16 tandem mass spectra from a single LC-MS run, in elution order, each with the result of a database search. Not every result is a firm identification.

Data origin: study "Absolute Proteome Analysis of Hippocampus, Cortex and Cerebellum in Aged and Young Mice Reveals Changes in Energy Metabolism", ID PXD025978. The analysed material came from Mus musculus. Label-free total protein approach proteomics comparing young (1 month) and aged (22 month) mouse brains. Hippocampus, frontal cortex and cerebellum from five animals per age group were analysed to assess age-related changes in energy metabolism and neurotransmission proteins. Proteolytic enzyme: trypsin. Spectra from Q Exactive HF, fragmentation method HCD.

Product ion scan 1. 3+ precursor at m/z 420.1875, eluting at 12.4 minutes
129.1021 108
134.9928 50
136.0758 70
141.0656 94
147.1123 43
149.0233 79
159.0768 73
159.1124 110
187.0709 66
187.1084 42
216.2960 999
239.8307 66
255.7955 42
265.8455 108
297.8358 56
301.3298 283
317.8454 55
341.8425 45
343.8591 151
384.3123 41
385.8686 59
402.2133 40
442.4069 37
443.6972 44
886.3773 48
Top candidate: ADSVCDGHAAGQK
Assignment confidence: fairly confident, 90%
Mass error: -0.1 ppm | Share of listed intensity explained: 14% | Residues whose order the peaks leave open: A1-D2, S3-V4, C5-Q12
Identified fragments:
129.1021 y1-H2O
147.1123 y1
159.0768 a2
187.0709 b2
443.6972 y9²⁺
886.3773 y9

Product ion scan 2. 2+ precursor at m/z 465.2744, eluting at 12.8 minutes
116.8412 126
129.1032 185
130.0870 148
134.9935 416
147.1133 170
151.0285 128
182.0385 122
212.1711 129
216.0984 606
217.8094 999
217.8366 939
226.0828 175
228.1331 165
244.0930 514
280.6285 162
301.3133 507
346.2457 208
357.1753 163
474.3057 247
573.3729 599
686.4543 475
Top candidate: NELVQKAK
Assignment confidence: confident, 99%
Mass error: +0.1 ppm | Share of listed intensity explained: 51% | Residues whose order the peaks leave open: N1-E2, K6-A7
Identified fragments:
129.1032 y1-H2O
130.0870 y1-NH3
147.1133 y1
216.0984 a2
226.0828 b2-H2O
228.1331 int(VQ)
244.0930 b2
346.2457 y3
357.1753 b3
474.3057 y4
573.3729 y5
686.4543 y6

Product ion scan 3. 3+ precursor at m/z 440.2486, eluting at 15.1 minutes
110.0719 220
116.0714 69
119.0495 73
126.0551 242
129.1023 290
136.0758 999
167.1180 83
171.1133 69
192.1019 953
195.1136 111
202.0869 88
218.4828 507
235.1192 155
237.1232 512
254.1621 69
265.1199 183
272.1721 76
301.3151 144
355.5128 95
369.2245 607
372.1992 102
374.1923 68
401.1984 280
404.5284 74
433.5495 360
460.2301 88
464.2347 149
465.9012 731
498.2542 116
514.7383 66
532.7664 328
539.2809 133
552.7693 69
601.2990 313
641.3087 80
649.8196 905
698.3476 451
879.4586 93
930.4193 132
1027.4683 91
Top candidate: KLPTSESSVRSK
Assignment confidence: fairly confident, 90%
Mass error: -1.0 ppm | Share of listed intensity explained: 6% | Residues whose order the peaks leave open: K1-L2, P3-T4, S5-S7, S8-K12
Identified fragments:
129.1023 y1-H2O
372.1992 b7²⁺
539.2809 y10²⁺
879.4586 y8

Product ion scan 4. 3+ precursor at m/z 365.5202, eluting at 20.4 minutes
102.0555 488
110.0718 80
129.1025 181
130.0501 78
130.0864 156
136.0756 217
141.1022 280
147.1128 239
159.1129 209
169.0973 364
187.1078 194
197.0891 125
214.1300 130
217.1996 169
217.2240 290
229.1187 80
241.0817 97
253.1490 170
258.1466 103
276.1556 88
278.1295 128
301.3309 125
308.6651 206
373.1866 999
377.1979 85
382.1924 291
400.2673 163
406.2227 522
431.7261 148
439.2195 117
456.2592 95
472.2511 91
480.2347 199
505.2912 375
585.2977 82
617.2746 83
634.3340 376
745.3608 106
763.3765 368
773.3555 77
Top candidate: GRLEEAYEK
Assignment confidence: fairly confident, 90%
Mass error: -1.5 ppm | Share of listed intensity explained: 23% | Residues whose order the peaks leave open: G1-R2, L3-E4
Identified fragments:
102.0555 immonium E
129.1025 y1-H2O
130.0864 y1-NH3
136.0756 immonium Y
147.1128 y1
214.1300 b2
258.1466 y2-H2O
276.1556 y2
439.2195 y3
456.2592 b4
585.2977 b5
Probable co-eluting peptide: M[+15.9949]SVEEVCRK, 3+, precursor 366.18. Ions: y3 406.2227, y4 505.2912, y5 634.3340, y6 763.3765

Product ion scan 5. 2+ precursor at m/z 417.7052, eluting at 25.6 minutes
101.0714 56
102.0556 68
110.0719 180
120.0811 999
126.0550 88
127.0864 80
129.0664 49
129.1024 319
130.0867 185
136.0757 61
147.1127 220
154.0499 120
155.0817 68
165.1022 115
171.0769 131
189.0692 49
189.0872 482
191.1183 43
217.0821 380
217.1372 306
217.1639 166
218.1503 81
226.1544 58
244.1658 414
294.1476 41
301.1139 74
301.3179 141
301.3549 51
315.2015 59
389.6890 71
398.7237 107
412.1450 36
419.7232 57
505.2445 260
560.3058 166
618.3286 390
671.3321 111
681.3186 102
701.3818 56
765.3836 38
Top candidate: SELSCAPK
Assignment confidence: confident, 99%
Mass error: +0.7 ppm | Share of listed intensity explained: 44% | Residues whose order the peaks leave open: S1-E2, S4-C5
Identified fragments:
102.0556 immonium E
129.1024 y1-H2O
130.0867 y1-NH3
147.1127 y1
189.0872 a2
217.0821 b2
226.1544 y2-H2O
244.1658 y2
315.2015 y3
505.2445 y5
618.3286 y6

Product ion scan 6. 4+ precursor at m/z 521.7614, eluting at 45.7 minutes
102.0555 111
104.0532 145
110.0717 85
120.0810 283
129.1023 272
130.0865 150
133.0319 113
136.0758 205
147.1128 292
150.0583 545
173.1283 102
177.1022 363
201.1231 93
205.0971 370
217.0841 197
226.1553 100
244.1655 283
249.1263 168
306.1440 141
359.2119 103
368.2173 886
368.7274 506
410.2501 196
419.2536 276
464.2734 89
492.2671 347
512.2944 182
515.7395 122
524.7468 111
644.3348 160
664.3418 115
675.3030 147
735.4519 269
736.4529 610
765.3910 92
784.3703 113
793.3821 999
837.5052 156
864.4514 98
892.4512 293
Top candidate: DDFLRHYTVSDPRTHPK
Assignment confidence: fairly confident, 90%
Mass error: -3.4 ppm | Share of listed intensity explained: 45% | Residues whose order the peaks leave open: D1-H6, Y7-T8, V9-D11, P12-H15
Identified fragments:
110.0717 immonium H
120.0810 immonium F
129.1023 y1-H2O
130.0865 y1-NH3
136.0758 immonium Y
147.1128 y1
226.1553 y2-H2O
244.1655 y2
359.2119 y6-H2O²⁺
368.2173 y6²⁺
492.2671 int(PRTH)
515.7395 b8-H2O²⁺
524.7468 b8²⁺
675.3030 b11²⁺
784.3703 b6
793.3821 b13-NH3²⁺

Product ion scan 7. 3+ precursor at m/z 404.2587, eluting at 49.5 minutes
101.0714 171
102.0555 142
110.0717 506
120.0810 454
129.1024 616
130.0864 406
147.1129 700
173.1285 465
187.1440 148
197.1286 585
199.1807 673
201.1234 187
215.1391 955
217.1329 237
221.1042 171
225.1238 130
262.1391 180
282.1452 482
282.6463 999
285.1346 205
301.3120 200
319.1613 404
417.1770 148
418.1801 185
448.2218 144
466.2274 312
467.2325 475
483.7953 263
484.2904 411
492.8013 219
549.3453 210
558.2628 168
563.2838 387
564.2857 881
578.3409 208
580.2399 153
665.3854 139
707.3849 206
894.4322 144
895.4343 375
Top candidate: LLQQIRLAQK
Assignment confidence: fairly confident, 90%
Mass error: -1.2 ppm | Share of listed intensity explained: 24% | Residues whose order the peaks leave open: Q3-Q9
Identified fragments:
101.0714 immonium Q
129.1024 y1-H2O
130.0864 y1-NH3
147.1129 y1
199.1807 a2
484.2904 y8-NH3²⁺
492.8013 y8²⁺
549.3453 y9²⁺

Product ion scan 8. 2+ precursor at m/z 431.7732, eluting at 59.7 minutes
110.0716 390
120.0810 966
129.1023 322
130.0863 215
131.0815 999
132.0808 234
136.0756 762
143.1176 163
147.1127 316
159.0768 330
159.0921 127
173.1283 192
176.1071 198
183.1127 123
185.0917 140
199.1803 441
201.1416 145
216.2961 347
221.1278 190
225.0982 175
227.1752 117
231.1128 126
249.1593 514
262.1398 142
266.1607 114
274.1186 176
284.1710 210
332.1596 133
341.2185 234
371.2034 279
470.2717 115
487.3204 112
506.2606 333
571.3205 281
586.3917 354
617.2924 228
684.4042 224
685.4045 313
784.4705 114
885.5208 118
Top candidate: YIVIQVK
Assignment confidence: fairly confident, 95%
Mass error: -0.6 ppm | Share of listed intensity explained: 26% | Residues whose order the peaks leave open: Y1-I2, I4-V6
Identified fragments:
129.1023 y1-H2O
130.0863 y1-NH3
136.0756 immonium Y
147.1127 y1
249.1593 a2
341.2185 int(VIQ)
487.3204 y4
586.3917 y5
Probable co-eluting peptide: SAFTTVLTVSHK, 3+, precursor 430.91. Ions: b2 159.0768, y2 284.1710, y3 371.2034, y4 470.2717, y5 571.3205, y6 684.4042

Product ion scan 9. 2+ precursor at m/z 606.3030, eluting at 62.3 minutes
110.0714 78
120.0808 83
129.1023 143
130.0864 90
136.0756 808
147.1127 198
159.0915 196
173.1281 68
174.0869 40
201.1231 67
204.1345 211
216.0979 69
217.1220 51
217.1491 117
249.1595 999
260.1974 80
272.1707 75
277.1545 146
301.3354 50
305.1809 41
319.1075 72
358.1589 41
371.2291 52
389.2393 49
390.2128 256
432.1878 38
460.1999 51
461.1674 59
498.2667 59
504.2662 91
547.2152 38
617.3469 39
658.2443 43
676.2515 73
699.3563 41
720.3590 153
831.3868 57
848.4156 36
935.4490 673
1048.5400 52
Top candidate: YISQCIDEIK
Assignment confidence: confident, 99%
Mass error: +0.9 ppm | Share of listed intensity explained: 73% | Residues whose order the peaks leave open: none
Identified fragments:
129.1023 y1-H2O
130.0864 y1-NH3
136.0756 immonium Y
147.1127 y1
173.1281 int(IS-CO)
201.1231 int(IS)
216.0979 int(SQ)
249.1595 a2
260.1974 y2
277.1545 b2
319.1075 int(SQC)
358.1589 int(IDE)
371.2291 y3-H2O
389.2393 y3
432.1878 int(ISQC)
461.1674 int(CIDE)
504.2662 y4
617.3469 y5
720.3590 y6
831.3868 y7-NH3
848.4156 y7
935.4490 y8
1048.5400 y9

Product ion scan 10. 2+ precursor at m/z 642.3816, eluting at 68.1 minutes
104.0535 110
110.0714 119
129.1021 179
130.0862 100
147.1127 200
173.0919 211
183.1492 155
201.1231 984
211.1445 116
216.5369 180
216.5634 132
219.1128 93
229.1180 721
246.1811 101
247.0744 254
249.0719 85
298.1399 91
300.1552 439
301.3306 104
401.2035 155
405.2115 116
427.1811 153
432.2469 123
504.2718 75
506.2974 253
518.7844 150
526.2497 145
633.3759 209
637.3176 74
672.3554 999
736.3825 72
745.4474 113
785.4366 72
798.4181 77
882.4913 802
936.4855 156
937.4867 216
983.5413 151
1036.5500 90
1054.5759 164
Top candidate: QPLTVIVTPTSK
Assignment confidence: fairly confident, 90%
Mass error: -0.8 ppm | Share of listed intensity explained: 11% | Residues whose order the peaks leave open: Q1-V5, I6-T8, P9-S11
Identified fragments:
129.1021 y1-H2O
130.0862 y1-NH3
147.1127 y1
432.2469 y4
633.3759 parent-H2O²⁺
745.4474 y7
Probable co-eluting peptide: DIATPIPAEEVK, 2+, precursor 641.85. Ions: b2 229.1180, y2 246.1811, b3 300.1552, b4 401.2035, y6 672.3554, y7 785.4366, y8 882.4913, y9 983.5413, y10 1054.5759

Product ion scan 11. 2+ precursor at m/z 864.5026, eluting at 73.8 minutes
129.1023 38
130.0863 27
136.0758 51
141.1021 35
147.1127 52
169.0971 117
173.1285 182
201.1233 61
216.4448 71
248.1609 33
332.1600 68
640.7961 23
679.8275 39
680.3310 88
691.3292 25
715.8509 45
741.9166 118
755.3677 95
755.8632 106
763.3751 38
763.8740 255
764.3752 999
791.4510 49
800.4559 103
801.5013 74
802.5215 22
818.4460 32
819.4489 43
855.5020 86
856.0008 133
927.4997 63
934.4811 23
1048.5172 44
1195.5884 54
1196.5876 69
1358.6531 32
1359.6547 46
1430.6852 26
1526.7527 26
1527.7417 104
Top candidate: VRRDLATDLSLIEVK
Assignment confidence: tentative, 60%
Identified fragments:
129.1023 y1-H2O
130.0863 y1-NH3
147.1127 y1
741.9166 b13²⁺
791.4510 b14²⁺
801.5013 y7
855.5020 parent-H2O²⁺
856.0008 parent-H2O²⁺ isotope
927.4997 b8

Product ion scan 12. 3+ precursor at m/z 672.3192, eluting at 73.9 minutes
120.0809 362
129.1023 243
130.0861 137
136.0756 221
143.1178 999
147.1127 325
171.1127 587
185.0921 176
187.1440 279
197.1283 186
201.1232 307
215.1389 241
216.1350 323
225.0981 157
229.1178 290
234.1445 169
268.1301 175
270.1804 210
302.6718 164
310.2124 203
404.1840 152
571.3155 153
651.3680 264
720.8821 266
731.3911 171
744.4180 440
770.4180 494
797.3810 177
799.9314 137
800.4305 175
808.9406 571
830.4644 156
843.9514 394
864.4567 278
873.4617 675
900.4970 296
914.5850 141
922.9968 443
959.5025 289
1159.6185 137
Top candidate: HFHPLFEYFDYESRK
Assignment confidence: tentative, 60%
Identified fragments:
120.0809 immonium F
129.1023 y1-H2O
130.0861 y1-NH3
136.0756 immonium Y
147.1127 y1
404.1840 b3-H2O
797.3810 y6

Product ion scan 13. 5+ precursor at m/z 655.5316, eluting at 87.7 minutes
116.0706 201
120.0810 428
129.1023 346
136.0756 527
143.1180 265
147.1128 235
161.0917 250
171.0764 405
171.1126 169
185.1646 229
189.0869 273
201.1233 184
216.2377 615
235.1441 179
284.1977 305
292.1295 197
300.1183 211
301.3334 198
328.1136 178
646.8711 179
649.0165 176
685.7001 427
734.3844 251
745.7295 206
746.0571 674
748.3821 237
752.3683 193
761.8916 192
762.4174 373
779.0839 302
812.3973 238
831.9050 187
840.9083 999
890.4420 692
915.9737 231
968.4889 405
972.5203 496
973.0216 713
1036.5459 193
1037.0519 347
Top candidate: STEPCAHLLVSSIGVVGTAEQNRTHSASFFK
Assignment confidence: tentative, 60%
Identified fragments:
120.0810 immonium F
129.1023 y1-H2O
147.1128 y1
161.0917 a2
171.0764 b2-H2O
189.0869 b2
300.1183 b3-H2O
812.3973 y14²⁺
831.9050 y15-H2O²⁺
840.9083 y15²⁺
890.4420 y16²⁺
968.4889 y18²⁺

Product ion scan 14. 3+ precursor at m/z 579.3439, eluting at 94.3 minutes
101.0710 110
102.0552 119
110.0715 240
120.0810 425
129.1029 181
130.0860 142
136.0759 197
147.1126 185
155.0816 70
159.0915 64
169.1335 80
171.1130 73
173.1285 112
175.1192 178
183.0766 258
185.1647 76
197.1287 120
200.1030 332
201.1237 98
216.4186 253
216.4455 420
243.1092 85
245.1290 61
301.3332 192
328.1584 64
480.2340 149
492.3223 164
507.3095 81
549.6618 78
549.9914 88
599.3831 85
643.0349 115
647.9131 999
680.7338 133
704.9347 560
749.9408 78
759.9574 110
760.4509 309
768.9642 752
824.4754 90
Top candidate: AQQNPTLLAELRLLR
Assignment confidence: fairly confident, 90%
Mass error: -0.3 ppm | Share of listed intensity explained: 53% | Residues whose order the peaks leave open: A1-Q2, T6-L7, L8-L14
Identified fragments:
101.0710 immonium Q
102.0552 immonium E
175.1192 y1
183.0766 b2-NH3
200.1030 b2
243.1092 int(QN)
328.1584 b3
492.3223 y8²⁺
599.3831 y10²⁺
647.9131 y11²⁺
704.9347 y12²⁺
759.9574 y13-H2O²⁺
760.4509 y13-NH3²⁺
768.9642 y13²⁺
824.4754 y14-NH3²⁺

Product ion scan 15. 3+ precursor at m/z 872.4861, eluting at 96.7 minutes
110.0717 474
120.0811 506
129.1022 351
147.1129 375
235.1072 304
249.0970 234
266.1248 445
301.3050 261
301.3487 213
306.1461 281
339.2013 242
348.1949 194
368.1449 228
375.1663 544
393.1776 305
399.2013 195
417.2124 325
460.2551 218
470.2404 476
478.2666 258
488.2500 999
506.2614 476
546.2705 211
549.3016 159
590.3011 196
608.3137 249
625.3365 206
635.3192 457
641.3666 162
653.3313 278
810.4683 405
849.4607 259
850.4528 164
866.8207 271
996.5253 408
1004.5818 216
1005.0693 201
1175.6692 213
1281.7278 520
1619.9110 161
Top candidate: HQTLQGLAFPLQPEAQRALQQLK
Assignment confidence: fairly confident, 90%
Mass error: +0.8 ppm | Share of listed intensity explained: 45% | Residues whose order the peaks leave open: H1-Q2, T3-Q5, G6-A8, P10-Q12, P13-L22
Identified fragments:
110.0717 immonium H
120.0811 immonium F
129.1022 y1-H2O
147.1129 y1
249.0970 b2-NH3
266.1248 b2
339.2013 int(PLQ)
590.3011 b5-H2O
608.3137 b5
641.3666 y11²⁺
810.4683 y14²⁺
849.4607 b8
866.8207 parent-NH3³⁺
996.5253 b9
1004.5818 y18²⁺
1175.6692 y21²⁺
1281.7278 y11
1619.9110 y14

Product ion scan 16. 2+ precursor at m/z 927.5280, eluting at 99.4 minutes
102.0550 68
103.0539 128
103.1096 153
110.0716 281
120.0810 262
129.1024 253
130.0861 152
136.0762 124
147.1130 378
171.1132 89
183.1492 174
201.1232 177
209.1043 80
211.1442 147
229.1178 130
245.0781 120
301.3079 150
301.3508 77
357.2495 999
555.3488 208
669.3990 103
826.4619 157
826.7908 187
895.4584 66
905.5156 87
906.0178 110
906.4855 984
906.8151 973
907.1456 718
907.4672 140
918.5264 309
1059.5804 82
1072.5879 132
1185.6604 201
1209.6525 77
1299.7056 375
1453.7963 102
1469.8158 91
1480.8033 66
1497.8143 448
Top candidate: EVFAEAVRAVLNPTPIK
Assignment confidence: fairly confident, 90%
Mass error: +0.2 ppm | Share of listed intensity explained: 49% | Residues whose order the peaks leave open: E1-V2, F3-V10, P13-T14, P15-I16
Identified fragments:
102.0550 a1
120.0810 immonium F
129.1024 y1-H2O
130.0861 y1-NH3
147.1130 y1
171.1132 int(AV)
183.1492 int(PI-CO)
201.1232 a2
211.1442 int(PI)
229.1178 b2
357.2495 y3
555.3488 y5
669.3990 y6
918.5264 parent-H2O²⁺
1072.5879 b10
1185.6604 b11
1299.7056 b12
1469.8158 a14
1497.8143 b14